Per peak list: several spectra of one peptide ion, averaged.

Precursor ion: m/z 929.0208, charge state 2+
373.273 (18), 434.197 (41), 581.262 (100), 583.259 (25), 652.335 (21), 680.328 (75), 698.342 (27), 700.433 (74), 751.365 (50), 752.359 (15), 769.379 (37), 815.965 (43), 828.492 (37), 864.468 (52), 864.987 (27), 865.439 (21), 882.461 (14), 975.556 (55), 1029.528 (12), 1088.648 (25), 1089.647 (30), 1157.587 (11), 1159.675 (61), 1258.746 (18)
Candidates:
  EPPQFVAIFQPMVILK, probability 99%
Modified residues: none
Fragment ions: 373.273: y3; 434.197: b4-H2O; 581.262: b5-H2O; 680.328: b6-H2O; 698.342: b6; 700.433: y6; 751.365: b7-H2O; 752.359: b7-NH3; 769.379: b7; 815.965: y14++; 828.492: y7; 865.439: b8-NH3; 882.461: b8; 975.556: y8; 1029.528: b9; 1088.648: y9; 1089.647: y9 13C; 1157.587: b10; 1159.675: y10; 1258.746: y11

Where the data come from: The material is from Zea mays. The peptide ions were fragmented by CID.